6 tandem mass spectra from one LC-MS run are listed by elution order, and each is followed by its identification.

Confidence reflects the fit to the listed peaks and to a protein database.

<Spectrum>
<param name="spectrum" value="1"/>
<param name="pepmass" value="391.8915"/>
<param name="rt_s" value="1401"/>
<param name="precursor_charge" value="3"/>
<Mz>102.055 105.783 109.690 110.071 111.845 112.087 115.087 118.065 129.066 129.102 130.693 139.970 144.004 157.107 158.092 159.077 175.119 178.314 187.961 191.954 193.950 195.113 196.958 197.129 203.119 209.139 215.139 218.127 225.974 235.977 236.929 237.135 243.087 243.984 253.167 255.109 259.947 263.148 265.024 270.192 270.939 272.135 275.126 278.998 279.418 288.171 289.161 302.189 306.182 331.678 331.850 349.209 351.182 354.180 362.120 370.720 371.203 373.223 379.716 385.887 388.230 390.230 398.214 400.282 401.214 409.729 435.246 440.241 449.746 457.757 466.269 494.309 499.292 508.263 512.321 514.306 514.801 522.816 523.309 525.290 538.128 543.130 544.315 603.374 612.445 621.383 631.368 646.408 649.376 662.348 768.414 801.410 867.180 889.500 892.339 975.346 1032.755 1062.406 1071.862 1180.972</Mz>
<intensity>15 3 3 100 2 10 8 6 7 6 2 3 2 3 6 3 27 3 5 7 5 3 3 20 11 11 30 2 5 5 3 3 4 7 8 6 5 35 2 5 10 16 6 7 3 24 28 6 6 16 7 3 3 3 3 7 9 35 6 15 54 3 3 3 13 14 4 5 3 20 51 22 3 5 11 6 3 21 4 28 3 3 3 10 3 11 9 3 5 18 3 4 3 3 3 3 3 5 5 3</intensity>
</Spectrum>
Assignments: 175.119 -> y_1+ +R, 289.161 -> y_2+ +N, 388.230 -> y_3+ +V, 525.290 -> y_4+ +H, 263.148 -> y_4++, 662.348 -> y_5+ +H, 331.678 -> y_5++, 409.729 -> y_6++ +R, 466.269 -> y_7++ +L, 522.816 -> y_8++ +I, 512.321 -> b_4+, 649.376 -> b_5+ +H, 157.107 -> y_1-H2O+, 158.092 -> y_1-NH3+, 272.135 -> y_2-NH3+, 371.203 -> y_3-NH3+, 508.263 -> y_4-NH3+, 401.214 -> y_6-NH3++, 457.757 -> y_7-NH3++, 494.309 -> b_4-H2O+, 631.368 -> b_5-H2O+, 102.055 -> a_1+, 215.139 -> a_2+, 621.383 -> a_5+, 385.887 -> p-H2O+++, 209.139 -> internal HV-CO, 237.135 -> internal HV, 270.192 -> internal LR, 275.126 -> internal HH, 544.315 -> internal LRHH, 110.071 -> Imm-H, 112.087 -> Imm-R-NH3
Candidates:
1. EILRHHVNR (confidence 99%)

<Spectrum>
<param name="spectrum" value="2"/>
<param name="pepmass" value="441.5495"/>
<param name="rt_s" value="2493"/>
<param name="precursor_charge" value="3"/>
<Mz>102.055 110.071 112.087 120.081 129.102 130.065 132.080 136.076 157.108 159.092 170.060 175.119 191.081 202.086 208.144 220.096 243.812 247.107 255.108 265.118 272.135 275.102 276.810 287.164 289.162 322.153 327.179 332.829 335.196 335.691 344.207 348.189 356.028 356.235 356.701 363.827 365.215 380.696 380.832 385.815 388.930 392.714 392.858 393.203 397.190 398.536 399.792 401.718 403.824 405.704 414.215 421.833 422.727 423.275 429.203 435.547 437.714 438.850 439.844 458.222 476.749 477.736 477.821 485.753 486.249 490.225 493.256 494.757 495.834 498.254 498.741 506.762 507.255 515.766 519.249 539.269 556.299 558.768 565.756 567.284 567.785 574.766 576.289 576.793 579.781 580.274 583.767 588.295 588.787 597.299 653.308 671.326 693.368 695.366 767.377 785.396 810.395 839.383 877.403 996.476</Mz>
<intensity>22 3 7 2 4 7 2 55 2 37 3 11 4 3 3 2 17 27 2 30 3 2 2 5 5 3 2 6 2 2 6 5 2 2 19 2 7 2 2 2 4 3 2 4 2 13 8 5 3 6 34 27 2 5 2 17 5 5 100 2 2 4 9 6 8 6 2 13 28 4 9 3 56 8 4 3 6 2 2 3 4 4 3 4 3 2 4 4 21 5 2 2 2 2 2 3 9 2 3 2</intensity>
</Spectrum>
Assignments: 175.119 -> y_1+ +R, 289.162 -> y_2+ +N, 287.164 -> y_4++ +QR, 365.215 -> y_5++ +R, 422.727 -> y_6++ +D, 515.766 -> y_7++ +W, 597.299 -> y_8++ +Y, 398.536 -> y_8+++, 574.766 -> b_8++, 157.108 -> y_1-H2O+, 272.135 -> y_2-NH3+, 556.299 -> y_4-NH3+, 356.701 -> y_5-NH3++, 414.215 -> y_6-NH3++, 506.762 -> y_7-H2O++, 507.255 -> y_7-NH3++, 588.295 -> y_8-H2O++, 588.787 -> y_8-NH3++, 275.102 -> b_2-H2O+, 565.756 -> b_8-H2O++, 102.055 -> a_1+, 265.118 -> a_2+, 435.547 -> p-H2O+++, 112.087 -> Imm-R-NH3, 136.076 -> Imm-Y, 159.092 -> Imm-W
Candidates:
1. EYWDRQRNR (confidence 99%)

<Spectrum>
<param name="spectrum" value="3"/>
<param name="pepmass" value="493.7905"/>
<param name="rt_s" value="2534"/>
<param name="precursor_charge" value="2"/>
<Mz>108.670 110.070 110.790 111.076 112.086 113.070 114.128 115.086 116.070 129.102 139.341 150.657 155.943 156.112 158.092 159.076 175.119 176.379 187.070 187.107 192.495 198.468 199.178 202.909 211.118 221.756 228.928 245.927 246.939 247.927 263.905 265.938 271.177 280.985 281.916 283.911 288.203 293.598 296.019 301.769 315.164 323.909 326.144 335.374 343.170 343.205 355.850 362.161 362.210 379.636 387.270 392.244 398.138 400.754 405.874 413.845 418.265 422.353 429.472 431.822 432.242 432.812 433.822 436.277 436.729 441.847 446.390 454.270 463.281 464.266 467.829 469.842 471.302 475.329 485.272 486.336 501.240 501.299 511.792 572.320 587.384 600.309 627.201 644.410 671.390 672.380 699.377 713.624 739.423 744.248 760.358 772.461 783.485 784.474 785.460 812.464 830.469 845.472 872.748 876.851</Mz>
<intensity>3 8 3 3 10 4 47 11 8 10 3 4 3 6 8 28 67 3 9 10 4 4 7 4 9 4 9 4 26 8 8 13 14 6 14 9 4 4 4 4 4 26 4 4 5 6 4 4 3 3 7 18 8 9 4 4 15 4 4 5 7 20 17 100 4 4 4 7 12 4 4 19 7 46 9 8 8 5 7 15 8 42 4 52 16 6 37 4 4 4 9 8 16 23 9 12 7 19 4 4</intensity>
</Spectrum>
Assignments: 175.119 -> y_1+ +R, 288.203 -> y_2+ +L, 387.270 -> y_3+ +V, 486.336 -> y_4+ +V, 587.384 -> y_5+ +T, 644.410 -> y_6+ +G, 400.754 -> y_7++ +R, 436.277 -> y_8++ +A, 187.070 -> b_2+ +DA, 343.170 -> b_3+ +R, 501.240 -> b_5+ +GT, 600.309 -> b_6+ +V, 699.377 -> b_7+ +V, 812.464 -> b_8+ +L, 158.092 -> y_1-NH3+, 271.177 -> y_2-NH3+, 783.485 -> y_7-NH3+, 392.244 -> y_7-NH3++, 326.144 -> b_3-NH3+, 159.076 -> a_2+, 485.272 -> p-NH3++, 112.086 -> Imm-R-NH3
Candidates:
1. DARGTVVLR (confidence 99%)

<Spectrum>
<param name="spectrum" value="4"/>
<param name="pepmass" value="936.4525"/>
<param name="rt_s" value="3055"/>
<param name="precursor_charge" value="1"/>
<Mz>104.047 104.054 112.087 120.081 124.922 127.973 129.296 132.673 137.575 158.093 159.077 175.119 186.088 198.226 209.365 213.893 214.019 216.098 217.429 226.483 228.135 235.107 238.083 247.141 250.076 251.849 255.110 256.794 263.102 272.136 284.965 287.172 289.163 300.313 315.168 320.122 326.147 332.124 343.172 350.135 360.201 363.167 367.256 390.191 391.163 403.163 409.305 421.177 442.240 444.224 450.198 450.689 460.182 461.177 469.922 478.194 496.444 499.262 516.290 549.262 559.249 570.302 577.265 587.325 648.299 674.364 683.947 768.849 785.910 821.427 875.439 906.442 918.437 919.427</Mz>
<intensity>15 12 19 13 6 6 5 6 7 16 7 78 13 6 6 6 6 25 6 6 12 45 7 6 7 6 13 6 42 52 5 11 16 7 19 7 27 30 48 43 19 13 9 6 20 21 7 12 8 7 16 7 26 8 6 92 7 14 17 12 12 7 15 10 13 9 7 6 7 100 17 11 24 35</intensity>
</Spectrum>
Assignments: 175.119 -> y_1+ +R, 289.163 -> y_2+ +N, 360.201 -> y_3+ +A, 516.290 -> y_5+ +GV, 587.325 -> y_6+ +A, 674.364 -> y_7+ +S, 821.427 -> y_8+ +F, 263.102 -> b_2+ +DF, 350.135 -> b_3+ +S, 421.177 -> b_4+ +A, 478.194 -> b_5+ +G, 577.265 -> b_6+ +V, 648.299 -> b_7+ +A, 442.240 -> y_4-NH3+, 499.262 -> y_5-NH3+, 570.302 -> y_6-NH3+, 403.163 -> b_4-H2O+, 460.182 -> b_5-H2O+, 559.249 -> b_6-H2O+, 235.107 -> a_2+, 450.198 -> a_5+, 918.437 -> p-H2O+, 919.427 -> p-NH3+, 158.093 -> internal AN-CO, 159.077 -> internal SA, 186.088 -> internal AN, 216.098 -> internal SAG, 228.135 -> internal AGV, 315.168 -> internal SAGV, 363.167 -> internal FSAG, 112.087 -> Imm-R-NH3, 120.081 -> Imm-F
Candidates:
1. DFSAGVANR (confidence 99%)

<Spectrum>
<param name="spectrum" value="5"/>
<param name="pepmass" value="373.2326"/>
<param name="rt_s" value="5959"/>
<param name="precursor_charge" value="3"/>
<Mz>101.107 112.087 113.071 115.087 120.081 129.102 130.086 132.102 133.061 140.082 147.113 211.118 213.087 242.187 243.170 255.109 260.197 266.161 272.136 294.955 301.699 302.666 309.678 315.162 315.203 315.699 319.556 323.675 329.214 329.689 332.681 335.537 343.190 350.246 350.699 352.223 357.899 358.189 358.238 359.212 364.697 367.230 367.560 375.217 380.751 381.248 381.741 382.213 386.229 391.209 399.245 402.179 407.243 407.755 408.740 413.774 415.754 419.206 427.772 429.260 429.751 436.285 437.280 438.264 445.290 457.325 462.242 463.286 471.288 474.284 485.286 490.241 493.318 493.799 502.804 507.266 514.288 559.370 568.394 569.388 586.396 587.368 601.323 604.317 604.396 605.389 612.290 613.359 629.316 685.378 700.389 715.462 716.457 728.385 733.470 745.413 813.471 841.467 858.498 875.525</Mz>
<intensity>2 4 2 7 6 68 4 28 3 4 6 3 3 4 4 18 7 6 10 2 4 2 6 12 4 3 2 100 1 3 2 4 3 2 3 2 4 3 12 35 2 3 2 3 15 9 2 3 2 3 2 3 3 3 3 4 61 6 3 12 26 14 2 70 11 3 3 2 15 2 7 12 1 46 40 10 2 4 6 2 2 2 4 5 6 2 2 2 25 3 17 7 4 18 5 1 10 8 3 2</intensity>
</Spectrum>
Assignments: 132.102 -> y_1+ +I, 260.197 -> y_2+ +K, 350.246 -> y_6++, 272.136 -> b_2+ +DR, 419.206 -> b_3+ +F, 490.241 -> b_4+ +A, 323.675 -> b_5++ +R, 745.413 -> b_6+ +V, 858.498 -> b_7+ +L, 429.751 -> b_7++, 493.799 -> b_8++ +K, 242.187 -> y_2-H2O+, 243.170 -> y_2-NH3+, 493.318 -> y_8-NH3++, 255.109 -> b_2-NH3+, 402.179 -> b_3-NH3+, 629.316 -> b_5-NH3+, 315.162 -> b_5-NH3++, 728.385 -> b_6-NH3+, 364.697 -> b_6-NH3++, 841.467 -> b_7-NH3+, 485.286 -> b_8-NH3++, 391.209 -> a_3+, 367.230 -> p-H2O+++, 367.560 -> p-NH3+++, 375.217 -> internal RFA, 474.284 -> internal FARV, 101.107 -> Imm-K, 112.087 -> Imm-R-NH3, 120.081 -> Imm-F
Candidates:
1. DRFARVLKI (confidence 99%)

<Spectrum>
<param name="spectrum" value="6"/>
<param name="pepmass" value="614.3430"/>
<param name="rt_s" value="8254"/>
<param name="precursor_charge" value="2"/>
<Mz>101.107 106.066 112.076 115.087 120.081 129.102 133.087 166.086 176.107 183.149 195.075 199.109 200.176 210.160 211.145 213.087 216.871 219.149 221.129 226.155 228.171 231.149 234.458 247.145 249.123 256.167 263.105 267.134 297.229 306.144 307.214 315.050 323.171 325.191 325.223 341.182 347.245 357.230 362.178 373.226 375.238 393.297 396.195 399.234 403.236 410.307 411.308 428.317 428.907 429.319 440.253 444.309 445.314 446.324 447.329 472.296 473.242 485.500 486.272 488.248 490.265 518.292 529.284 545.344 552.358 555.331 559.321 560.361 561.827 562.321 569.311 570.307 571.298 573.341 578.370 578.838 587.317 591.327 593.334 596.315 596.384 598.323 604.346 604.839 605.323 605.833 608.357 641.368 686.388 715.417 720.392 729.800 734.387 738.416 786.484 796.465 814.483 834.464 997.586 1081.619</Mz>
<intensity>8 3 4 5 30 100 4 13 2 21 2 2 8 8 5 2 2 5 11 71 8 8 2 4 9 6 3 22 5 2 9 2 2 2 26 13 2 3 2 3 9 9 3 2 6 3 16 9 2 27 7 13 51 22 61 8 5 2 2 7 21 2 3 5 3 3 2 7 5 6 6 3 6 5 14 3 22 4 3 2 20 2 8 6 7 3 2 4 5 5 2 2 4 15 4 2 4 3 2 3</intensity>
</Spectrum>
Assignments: 166.086 -> y_1+ +F, 267.134 -> y_2+ +T, 641.368 -> y_5+ +KVF, 738.416 -> y_6+ +P, 228.171 -> b_2+ +KV, 375.238 -> b_3+ +F, 490.265 -> b_4+ +D, 587.317 -> b_5+ +P, 715.417 -> b_6+ +K, 814.483 -> b_7+ +V, 249.123 -> y_2-H2O+, 396.195 -> y_3-H2O+, 210.160 -> b_2-H2O+, 211.145 -> b_2-NH3+, 357.230 -> b_3-H2O+, 473.242 -> b_4-NH3+, 569.311 -> b_5-H2O+, 796.465 -> b_7-H2O+, 399.234 -> b_7-NH3++, 101.107 -> a_1+, 200.176 -> a_2+, 347.245 -> a_3+, 559.321 -> a_5+, 786.484 -> a_7+, 605.833 -> p-NH3++, 325.223 -> internal PKV, 341.182 -> internal DPK, 440.253 -> internal DPKV, 488.248 -> internal FDPK, 573.341 -> internal PKVFT, 120.081 -> Imm-F
Candidates:
1. KVFDPKVFTF (confidence 99%)

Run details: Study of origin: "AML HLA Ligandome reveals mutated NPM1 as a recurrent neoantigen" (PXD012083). Biological source: Homo sapiens. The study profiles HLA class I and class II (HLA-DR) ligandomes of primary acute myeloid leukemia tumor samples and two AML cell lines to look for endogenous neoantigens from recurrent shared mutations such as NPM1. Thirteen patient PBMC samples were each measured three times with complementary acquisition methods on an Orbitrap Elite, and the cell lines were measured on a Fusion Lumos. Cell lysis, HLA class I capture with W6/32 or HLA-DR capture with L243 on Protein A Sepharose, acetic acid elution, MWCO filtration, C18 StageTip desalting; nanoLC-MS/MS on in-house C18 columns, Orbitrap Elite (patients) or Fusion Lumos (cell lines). Experimental condition: material: peripheral blood mononuclear cells; clinical group: acute myeloid leukemia; extract: HLA-bound peptides (immunoprecipitation). Which protease was used? None; the peptides were measured undigested. Note that fragmentation was by HCD.